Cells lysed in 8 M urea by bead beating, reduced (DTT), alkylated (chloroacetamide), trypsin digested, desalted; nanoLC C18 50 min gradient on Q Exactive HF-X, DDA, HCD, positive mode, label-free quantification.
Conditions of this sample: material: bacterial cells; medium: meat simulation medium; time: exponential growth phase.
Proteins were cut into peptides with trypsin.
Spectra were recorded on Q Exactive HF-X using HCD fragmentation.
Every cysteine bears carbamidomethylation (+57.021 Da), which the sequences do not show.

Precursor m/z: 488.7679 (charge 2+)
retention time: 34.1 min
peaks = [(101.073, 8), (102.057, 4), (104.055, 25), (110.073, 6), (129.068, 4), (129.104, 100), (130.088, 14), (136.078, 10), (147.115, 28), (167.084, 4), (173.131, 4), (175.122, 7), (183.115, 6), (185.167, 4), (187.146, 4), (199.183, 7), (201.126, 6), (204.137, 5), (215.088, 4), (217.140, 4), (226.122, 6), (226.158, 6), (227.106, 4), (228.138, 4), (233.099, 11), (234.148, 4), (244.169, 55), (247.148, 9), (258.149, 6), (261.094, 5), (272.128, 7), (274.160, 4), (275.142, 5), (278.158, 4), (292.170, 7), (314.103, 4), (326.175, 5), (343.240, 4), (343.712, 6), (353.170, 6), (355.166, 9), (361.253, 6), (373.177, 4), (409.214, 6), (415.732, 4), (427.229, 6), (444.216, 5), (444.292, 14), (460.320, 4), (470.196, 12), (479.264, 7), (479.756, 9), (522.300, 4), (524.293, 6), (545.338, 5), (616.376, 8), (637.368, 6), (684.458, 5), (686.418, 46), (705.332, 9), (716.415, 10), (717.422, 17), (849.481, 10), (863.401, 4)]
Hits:
1. GAMTATPLSK, high
Modified residues: none; Formula: C41H73N11O14S; Calculated mass: 975.5059 Da; Error: +15.7 ppm; Intensity explained: 37%; Cleavages seen: 7 of 9; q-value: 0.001; Protein match: Phosphate acyltransferase (plsX, A0A1D2LY31); Taxon: Brochothrix thermosphacta; Neutral mass: 975.521 Da
Fragment matches:
a2: 101.07
M immonium: 104.06
b2: 129.07
y1-H2O: 129.10
y1-NH3: 130.09
y1: 147.12
y2: 234.15
y8-H2O++: 415.73
y4: 444.29
y5: 545.34
y6: 616.38
y7: 717.42
Further peaks fit a co-eluting peptide: KYPEVTIK/2 at m/z 489.29, with b2 292.17, y3 361.25, y4 460.32, y6 686.42, y7 849.48